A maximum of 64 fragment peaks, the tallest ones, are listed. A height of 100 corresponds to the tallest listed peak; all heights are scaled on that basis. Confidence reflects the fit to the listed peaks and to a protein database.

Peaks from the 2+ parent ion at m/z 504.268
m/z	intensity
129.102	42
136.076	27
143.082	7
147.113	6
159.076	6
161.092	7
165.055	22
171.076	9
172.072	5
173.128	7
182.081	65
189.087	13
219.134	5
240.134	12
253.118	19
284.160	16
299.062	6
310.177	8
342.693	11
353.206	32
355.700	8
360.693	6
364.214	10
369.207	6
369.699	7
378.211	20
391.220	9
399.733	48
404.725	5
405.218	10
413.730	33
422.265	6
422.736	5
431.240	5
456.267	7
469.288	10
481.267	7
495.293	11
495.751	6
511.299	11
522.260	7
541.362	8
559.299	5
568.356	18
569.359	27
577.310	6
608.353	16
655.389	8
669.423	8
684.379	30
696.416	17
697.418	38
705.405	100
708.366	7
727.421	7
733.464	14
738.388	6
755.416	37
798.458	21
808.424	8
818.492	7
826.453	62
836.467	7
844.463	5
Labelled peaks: {"182.081": "y1", "253.118": "y2", "708.366": "y6", "836.467": "y7", "172.072": "b2", "456.267": "b4", "684.379": "b6", "342.693": "b6^2", "755.416": "b7", "378.211": "b7^2", "826.453": "b8", "413.730": "b8^2", "738.388": "b7-17", "369.207": "b7-18^2", "369.699": "b7-17^2", "404.725": "b8-18^2", "405.218": "b8-17^2", "727.421": "a7", "798.458": "a8", "495.751": "parent-17^2", "136.076": "immonium Y"}
Sequences that fit:
1) GNKRLDAAY: 99%
Formula: C43H70N14O14; Calculated mass: 1006.5196 Da
Another precursor seems to contribute: STIPPHVQK [z=2] - y1 147.113, b2 189.087, y4 511.299, y5 608.353, y6 705.405, y7 818.492

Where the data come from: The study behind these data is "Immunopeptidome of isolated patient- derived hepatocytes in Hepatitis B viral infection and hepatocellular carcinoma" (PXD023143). Species sampled: Homo sapiens. Recorded for this sample: extract: HLA-I bound peptides (immunoprecipitation). Protease treatment was omitted before the peptides were measured. MS2 spectra: HCD, acquired on Orbitrap Fusion Lumos.